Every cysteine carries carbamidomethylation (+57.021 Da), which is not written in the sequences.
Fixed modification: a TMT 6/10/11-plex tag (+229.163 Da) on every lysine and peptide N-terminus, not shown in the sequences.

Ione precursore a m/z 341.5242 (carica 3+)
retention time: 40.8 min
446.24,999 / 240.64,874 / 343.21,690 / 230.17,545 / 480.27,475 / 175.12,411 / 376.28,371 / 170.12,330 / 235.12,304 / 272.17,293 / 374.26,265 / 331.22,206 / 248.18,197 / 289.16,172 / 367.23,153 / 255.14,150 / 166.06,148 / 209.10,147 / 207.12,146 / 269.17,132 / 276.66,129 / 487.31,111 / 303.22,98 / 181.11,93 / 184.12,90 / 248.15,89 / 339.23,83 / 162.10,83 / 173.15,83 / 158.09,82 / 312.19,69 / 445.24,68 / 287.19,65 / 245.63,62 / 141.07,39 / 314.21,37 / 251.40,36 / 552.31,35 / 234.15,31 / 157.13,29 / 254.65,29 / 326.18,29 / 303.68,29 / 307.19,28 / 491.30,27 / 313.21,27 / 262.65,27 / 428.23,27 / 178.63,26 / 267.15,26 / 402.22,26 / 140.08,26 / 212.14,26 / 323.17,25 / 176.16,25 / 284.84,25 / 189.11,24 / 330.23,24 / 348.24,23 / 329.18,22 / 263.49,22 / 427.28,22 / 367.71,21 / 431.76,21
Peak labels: b2 (446.24); y4^2 (240.64); y3 (343.21); cleaved tag (230.17); y4 (480.27); y1 (175.12); internal PH (235.12); y2 (272.17); b1 (331.22); y5^2 (289.16); y2-NH3 (255.14); internal HA (209.10); internal PH-CO (207.12); a1 (303.22); internal HA-CO (181.11); y1-NH3 (158.09); y3-NH3 (326.18); b2-H2O (428.23)
Likeliest peptide: TDPHAPR
Confidence: very strong, 99%
Mods: only the fixed ones; Molecular formula: C41[13C]4H72N13[15N]O13; Calculated monoisotopic mass: 1021.5508 Da; Precursor mass error: -0.0 ppm; Intensity explained: 64%; Cleavages seen: 6 of 6; Species: Homo sapiens

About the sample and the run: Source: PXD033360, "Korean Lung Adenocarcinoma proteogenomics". The sample comes from Homo sapiens. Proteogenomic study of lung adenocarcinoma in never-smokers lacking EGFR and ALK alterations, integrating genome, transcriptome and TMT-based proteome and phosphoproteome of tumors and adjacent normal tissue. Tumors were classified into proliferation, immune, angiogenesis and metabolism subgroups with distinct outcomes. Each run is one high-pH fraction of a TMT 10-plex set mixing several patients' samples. Experimental condition: material: lung tissue; clinical group: never-smoker lung adenocarcinoma without EGFR or ALK alteration; extract: tryptic peptides, high-pH reversed-phase fraction, global proteome; fraction: 12. Digestion: trypsin. Measured on Q Exactive (HCD).